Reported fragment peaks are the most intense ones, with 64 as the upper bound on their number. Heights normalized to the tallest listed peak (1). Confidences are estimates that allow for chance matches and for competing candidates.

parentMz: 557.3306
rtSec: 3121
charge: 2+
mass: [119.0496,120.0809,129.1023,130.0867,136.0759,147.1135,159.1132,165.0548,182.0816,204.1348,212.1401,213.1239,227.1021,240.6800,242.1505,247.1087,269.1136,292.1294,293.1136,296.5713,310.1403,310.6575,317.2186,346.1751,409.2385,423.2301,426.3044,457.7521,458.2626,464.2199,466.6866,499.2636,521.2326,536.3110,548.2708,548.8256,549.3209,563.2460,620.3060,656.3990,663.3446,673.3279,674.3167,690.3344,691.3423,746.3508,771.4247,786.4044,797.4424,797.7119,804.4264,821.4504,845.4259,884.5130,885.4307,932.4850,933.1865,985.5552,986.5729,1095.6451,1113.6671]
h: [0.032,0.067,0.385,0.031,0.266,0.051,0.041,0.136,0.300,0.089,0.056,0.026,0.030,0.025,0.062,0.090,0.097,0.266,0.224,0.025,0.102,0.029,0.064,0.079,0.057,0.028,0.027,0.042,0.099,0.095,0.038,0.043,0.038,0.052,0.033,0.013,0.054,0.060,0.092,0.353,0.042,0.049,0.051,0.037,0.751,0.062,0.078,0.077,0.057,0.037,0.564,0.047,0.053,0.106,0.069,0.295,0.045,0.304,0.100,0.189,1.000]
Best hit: KTIDPELLGK (0.99)
Mods: none
Intensity explained: 22%
Bonds covered: 7 of 9
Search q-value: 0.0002
Organism: Homo sapiens
Measured neutral mass: 1112.647 Da
Fragment matches:
mz,ion
129.1023,y1-18
656.3990,y6
985.5552,y9
884.5130,y8
458.2626,b4
204.1348,y2
771.4247,y7
317.2186,y3
797.4424,b7
212.1401,b2-18
147.1135,y1
130.0867,y1-17
213.1239,b2-17
Looks chimeric with: KAYEQALQY, charge 2, m/z 557.28; its peaks: y1 182.0816, y2 310.1403, b5 620.3060, b6 691.3423, b7 804.4264, b8 932.4850

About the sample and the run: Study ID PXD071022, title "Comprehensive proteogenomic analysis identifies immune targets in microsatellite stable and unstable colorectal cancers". Species: Homo sapiens. Sample details: material: primary tumor tissue (colon); clinical group: colorectal adenocarcinoma; extract: HLA class I peptides (W6/32 immunoprecipitation). Note that the peptides were measured with no protease digestion. The peptides were measured on Orbitrap Ascend.